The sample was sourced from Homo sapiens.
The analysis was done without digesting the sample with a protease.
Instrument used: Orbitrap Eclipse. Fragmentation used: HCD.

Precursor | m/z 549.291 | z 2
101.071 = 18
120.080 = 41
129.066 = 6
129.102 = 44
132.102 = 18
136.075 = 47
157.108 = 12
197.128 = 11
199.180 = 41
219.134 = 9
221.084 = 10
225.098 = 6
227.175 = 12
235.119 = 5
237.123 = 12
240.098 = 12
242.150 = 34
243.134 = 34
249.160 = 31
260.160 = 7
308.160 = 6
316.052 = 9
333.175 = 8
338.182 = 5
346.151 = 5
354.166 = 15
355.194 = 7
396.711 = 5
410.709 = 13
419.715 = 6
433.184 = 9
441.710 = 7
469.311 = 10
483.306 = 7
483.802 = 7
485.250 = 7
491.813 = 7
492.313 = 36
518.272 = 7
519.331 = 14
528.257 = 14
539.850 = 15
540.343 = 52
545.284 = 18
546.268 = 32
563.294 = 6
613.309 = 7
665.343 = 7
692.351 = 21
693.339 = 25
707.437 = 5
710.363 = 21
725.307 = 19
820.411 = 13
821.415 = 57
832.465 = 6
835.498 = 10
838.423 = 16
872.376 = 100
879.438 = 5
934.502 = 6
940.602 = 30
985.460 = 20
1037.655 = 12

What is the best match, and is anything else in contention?
QPHSLFQQL
Probability: 98%

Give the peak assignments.
y1 (132.102) | y2 (260.160) | b5 (563.294) | b6 (710.363) | b7 (838.423) | b7^2 (419.715) | y2-H2O (242.150) | y2-NH3 (243.134) | b3-NH3 (346.151) | b4-NH3 (433.184) | b5-H2O (545.284) | b5-NH3 (546.268) | b6-H2O (692.351) | b6-NH3 (693.339) | b7-H2O (820.411) | b7-H2O^2 (410.709) | a1 (101.071) | int HSL (338.182) | int HSLF (485.250) | imm F (120.080)

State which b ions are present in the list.
b5, b6 and b7.

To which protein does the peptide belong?
ATP-binding cassette sub-family C member 10 (ABCC10, Q5T3U5), residues 1469 to 1477.